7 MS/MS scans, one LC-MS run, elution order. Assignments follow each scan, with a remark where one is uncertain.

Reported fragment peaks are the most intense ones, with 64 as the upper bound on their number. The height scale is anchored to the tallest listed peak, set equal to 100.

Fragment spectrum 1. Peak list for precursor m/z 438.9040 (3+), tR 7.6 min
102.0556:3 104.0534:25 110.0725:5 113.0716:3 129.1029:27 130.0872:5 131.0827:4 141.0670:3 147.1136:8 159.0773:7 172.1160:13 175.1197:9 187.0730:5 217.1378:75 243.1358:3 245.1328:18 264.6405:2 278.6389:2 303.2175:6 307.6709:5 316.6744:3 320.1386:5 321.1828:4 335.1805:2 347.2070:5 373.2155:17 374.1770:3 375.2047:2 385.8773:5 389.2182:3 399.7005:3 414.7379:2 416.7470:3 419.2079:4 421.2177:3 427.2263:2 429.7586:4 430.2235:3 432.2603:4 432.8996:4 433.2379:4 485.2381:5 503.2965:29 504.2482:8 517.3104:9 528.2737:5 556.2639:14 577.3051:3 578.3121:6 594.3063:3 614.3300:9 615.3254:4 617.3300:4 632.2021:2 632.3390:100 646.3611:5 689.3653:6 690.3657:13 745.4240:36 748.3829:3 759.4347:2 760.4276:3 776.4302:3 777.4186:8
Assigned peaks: y1-H2O+ at 129.1029, b5+ at 556.2639, y5+ at 517.3104, y1+ at 147.1136, y6+ at 646.3611, b3+ at 320.1386, y1-NH3+ at 130.0872, a5+ at 528.2737, b9++ at 485.2381, imm(H) at 110.0725, p-NH3+++ at 433.2379, p-H2O+++ at 432.8996, b4+ at 419.2079, imm(E) at 102.0556, b7++ at 399.7005, b5++ at 278.6389, y7+ at 759.4347, b6++ at 335.1805
Match: [Gln->pyro-Glu]-QAHVHIENGAKK - fairly high
Precursor error: +4.7 ppm | Organism: Nitratidesulfovibrio vulgaris

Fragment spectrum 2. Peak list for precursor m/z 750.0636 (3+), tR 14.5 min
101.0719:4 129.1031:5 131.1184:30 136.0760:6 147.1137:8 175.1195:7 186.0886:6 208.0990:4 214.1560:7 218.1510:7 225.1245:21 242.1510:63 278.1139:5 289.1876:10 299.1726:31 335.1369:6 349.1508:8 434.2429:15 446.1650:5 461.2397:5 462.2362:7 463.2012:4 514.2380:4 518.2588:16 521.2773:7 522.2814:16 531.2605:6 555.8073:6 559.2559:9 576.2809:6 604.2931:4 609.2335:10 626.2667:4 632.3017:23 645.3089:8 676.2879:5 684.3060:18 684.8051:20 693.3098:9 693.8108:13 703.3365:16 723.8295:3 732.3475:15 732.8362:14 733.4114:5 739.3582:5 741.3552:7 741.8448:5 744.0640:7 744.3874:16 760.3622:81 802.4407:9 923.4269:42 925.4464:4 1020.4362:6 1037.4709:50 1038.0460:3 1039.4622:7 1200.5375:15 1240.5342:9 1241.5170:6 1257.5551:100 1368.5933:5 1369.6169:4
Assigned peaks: p-NH3+++ at 744.3874, y13++ at 802.4407, b5+ at 645.3089, y1+ at 175.1195, p-H2O+++ at 744.0640, y9++ at 555.8073
Match: MRELDHKLDEHVELATRR - low
Probably co-isolated: IQGYNYGANGGDAAK, 2+, precursor 749.85. Ions: y1+ at 147.1137, y2+ at 218.1510, b2+ at 242.1510, y3+ at 289.1876, b3+ at 299.1726, b4+ at 462.2362, y6+ at 518.2588, b5+ at 576.2809, y7+ at 632.3017, y8+ at 703.3365, y9+ at 760.3622, y10+ at 923.4269, y11+ at 1037.4709, y13+ at 1257.5551

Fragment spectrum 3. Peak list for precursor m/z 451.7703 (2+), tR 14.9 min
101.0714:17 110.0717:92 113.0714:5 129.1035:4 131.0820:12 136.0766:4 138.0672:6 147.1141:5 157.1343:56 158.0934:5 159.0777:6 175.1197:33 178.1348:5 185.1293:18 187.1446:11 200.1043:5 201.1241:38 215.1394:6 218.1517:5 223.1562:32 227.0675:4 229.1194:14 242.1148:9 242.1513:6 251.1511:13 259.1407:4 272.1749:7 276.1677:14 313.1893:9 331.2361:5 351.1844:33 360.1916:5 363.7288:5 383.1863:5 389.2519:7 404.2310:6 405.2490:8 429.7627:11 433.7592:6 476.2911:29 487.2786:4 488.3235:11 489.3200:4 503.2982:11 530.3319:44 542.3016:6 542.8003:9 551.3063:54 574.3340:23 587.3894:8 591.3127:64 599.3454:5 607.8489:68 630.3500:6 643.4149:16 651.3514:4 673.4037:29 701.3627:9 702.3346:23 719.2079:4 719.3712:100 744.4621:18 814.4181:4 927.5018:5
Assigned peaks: y5+ at 530.3319, y2-NH3+ at 201.1241, y7+ at 744.4621, imm(Q) at 101.0714, y6+ at 643.4149, a2+ at 131.0820, b3-H2O+ at 242.1148, b2+ at 159.0777, y2+ at 218.1517, y1+ at 147.1141, y7-H2O++ at 363.7288, y3+ at 331.2361, y1-H2O+ at 129.1035
Match: GTTIAQIAK - fairly high
Precursor error: +3.1 ppm | Organism: Nitratidesulfovibrio vulgaris

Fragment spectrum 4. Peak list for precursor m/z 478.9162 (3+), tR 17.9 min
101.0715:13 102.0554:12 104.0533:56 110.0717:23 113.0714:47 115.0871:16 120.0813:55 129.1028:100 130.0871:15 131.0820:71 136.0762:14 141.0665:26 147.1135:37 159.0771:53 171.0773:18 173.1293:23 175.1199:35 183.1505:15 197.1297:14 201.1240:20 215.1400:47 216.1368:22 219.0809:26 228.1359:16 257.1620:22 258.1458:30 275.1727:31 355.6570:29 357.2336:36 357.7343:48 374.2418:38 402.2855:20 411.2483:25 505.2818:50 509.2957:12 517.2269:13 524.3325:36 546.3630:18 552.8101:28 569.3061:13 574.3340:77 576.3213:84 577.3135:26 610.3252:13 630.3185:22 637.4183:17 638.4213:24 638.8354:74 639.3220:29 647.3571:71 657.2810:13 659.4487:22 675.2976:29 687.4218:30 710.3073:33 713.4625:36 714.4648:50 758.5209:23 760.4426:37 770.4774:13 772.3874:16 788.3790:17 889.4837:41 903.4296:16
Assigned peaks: y1-H2O+ at 129.1028, y5+ at 576.3213, y12++ at 638.8354, a2+ at 131.0820, y6+ at 647.3571, imm(M) at 104.0533, b2+ at 159.0771, y4+ at 505.2818, y8+ at 889.4837, y3+ at 374.2418, y1+ at 147.1135, y7+ at 760.4426, y2+ at 275.1727, y2-NH3+ at 258.1458, b7+ at 675.2976, y10++ at 552.8101, b2-H2O+ at 141.0665, internal SK at 216.1368, y2-H2O+ at 257.1620, b8+ at 788.3790, internal VQ at 228.1359, y1-NH3+ at 130.0871, b7-H2O+ at 657.2810, imm(Q) at 101.0715, y11++ at 610.3252, imm(E) at 102.0554, y9++ at 509.2957
Match: GTGDSKELAAMVQK - high
Precursor error: +5.8 ppm | Organism: Nitratidesulfovibrio vulgaris

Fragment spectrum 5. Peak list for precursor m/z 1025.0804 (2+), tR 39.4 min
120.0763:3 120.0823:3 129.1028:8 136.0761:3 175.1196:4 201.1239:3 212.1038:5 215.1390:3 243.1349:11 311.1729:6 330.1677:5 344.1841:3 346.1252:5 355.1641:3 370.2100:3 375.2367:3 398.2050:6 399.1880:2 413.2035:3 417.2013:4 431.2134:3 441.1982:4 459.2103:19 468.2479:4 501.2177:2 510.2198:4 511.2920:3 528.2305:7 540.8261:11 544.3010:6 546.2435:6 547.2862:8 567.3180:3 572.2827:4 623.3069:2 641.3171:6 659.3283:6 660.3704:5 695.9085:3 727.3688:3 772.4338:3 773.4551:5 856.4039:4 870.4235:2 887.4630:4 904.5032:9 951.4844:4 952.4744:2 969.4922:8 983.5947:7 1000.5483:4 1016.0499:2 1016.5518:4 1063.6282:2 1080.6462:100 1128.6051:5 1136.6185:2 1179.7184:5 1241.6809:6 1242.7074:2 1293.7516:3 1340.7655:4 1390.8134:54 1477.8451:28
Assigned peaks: y10+ at 1080.6462, y13+ at 1390.8134, y14+ at 1477.8451, b4+ at 459.2103, y10++ at 540.8261, b2+ at 243.1349, y5+ at 547.2862, b9+ at 969.4922, y9+ at 983.5947, b6+ at 659.3283, b6-H2O+ at 641.3171, internal PNV at 311.1729, internal SPNV at 398.2050, y11+ at 1179.7184, y6+ at 660.3704, internal TDI at 330.1677, internal PN at 212.1038, internal ETD at 346.1252, y7+ at 773.4551, p-NH3++ at 1016.5518, internal TDIS at 417.2013, b4-H2O+ at 441.1982, y1+ at 175.1196, b9-H2O+ at 951.4844, y13++ at 695.9085, y3+ at 375.2367, y12+ at 1293.7516, internal DISP at 413.2035, a2+ at 215.1390, internal IS at 201.1239, a4+ at 431.2134, b3+ at 344.1841, b9-NH3+ at 952.4744, b8+ at 870.4235, y10-NH3+ at 1063.6282
Match: IETDISPNVPPLLIGDVTR - fairly high
Precursor error: +15.1 ppm | Organism: Nitratidesulfovibrio vulgaris

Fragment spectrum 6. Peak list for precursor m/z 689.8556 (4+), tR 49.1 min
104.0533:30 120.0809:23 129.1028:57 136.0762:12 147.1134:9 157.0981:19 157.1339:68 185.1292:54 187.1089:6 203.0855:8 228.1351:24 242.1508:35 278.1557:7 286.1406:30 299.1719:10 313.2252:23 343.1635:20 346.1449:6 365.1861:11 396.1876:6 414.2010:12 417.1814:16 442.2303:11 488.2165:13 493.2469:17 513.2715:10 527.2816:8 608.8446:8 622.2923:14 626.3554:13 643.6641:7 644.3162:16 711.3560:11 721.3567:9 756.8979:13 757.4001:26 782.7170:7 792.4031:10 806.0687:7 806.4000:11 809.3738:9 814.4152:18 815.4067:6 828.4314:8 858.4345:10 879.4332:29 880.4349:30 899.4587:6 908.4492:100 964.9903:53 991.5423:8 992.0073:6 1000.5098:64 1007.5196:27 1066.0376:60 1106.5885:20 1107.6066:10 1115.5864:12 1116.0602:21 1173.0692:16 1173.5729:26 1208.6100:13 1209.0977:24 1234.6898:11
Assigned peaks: y17++ at 908.4492, a2+ at 157.1339, y19++ at 1000.5098, y20++ at 1066.0376, y1-H2O+ at 129.1028, b2+ at 185.1292, y18++ at 964.9903, b3+ at 242.1508, y9+ M+1 at 880.4349, imm(M) at 104.0533, internal VAD at 286.1406, y9+ at 879.4332, y10+ at 1007.5196, y22++ M+1 at 1173.5729, b8+ at 757.4001, internal AGV at 228.1351, imm(F) at 120.0809, y11+ at 1106.5885, internal GVAD at 343.1635, internal GV at 157.0981, y15++ at 814.4152, y5+ at 493.2469, y22++ at 1173.0692, internal ADVM at 417.1814, y6+ at 622.2923, y23++ at 1208.6100, y14++ at 756.8979, b7+ at 626.3554, y23+++ M+1 at 806.4000, y3+ at 365.1861, y12+ at 1234.6898, internal AGVA at 299.1719, y8+ at 792.4031, y7+ at 721.3567, y1+ at 147.1134, internal MA at 203.0855, b9+ at 828.4314, y12-H2O++ at 608.8446, b6+ at 527.2816, y18+++ at 643.6641, y2+ at 278.1557, y23+++ at 806.0687, y17-H2O++ at 899.4587, y19-NH3++ at 992.0073, internal DVM at 346.1449
Match: IAGVADVMALGMDMFKVKSAVEGASMK - high
Precursor error: +5.5 ppm | Organism: Nitratidesulfovibrio vulgaris

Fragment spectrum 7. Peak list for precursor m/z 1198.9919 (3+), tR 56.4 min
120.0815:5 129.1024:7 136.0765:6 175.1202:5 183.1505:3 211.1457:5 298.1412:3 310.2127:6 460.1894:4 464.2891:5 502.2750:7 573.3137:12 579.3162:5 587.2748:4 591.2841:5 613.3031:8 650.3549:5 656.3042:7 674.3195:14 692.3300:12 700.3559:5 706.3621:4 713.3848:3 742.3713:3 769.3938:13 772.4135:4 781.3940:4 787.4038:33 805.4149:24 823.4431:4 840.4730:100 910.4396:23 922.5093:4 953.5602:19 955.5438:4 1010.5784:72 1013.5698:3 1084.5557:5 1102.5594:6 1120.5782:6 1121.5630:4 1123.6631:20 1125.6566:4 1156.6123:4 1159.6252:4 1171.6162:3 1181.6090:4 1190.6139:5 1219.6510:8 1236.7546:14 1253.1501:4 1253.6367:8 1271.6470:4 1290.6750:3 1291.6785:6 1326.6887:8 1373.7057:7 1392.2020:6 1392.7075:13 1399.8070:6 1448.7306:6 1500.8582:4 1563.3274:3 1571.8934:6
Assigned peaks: y9+ at 840.4730, y11+ at 1010.5784, b8-H2O+ at 787.4038, b8+ at 805.4149, y12+ at 1123.6631, y10+ at 953.5602, y13+ at 1236.7546, b7-H2O+ at 674.3195, y6+ at 573.3137, b7+ at 692.3300, internal PALAME at 613.3031, y5+ at 502.2750, internal PLV at 310.2127, y16+ at 1571.8934, b11+ at 1102.5594, imm(Y) at 136.0765, y14+ at 1399.8070, b6+ at 591.2841, y1+ at 175.1202, internal IP at 211.1457, internal PAEPAL at 579.3162, y15+ at 1500.8582, y9-NH3+ at 823.4431, internal PAE at 298.1412, internal IP-CO at 183.1505
Match: ITSGTMTIPAEPALAMEPLVATYLLGLPAVAGGNVR - fairly high
Precursor error: +9.4 ppm | Organism: Nitratidesulfovibrio vulgaris

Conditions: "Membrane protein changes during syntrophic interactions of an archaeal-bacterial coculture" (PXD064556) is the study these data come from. Organisms in this study: Nitratidesulfovibrio vulgaris str. Hildenborough and Methanococcus maripaludis S2. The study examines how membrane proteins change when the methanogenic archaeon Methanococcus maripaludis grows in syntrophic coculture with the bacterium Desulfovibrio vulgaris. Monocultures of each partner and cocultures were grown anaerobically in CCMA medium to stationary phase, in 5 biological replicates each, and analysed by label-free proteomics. Recorded for this sample: material: whole cells; medium: CCMA medium, anaerobic, 37 °C; time: stationary phase. The protease used was trypsin. Recorded with HCD fragmentation (instrument: Orbitrap Exploris 480).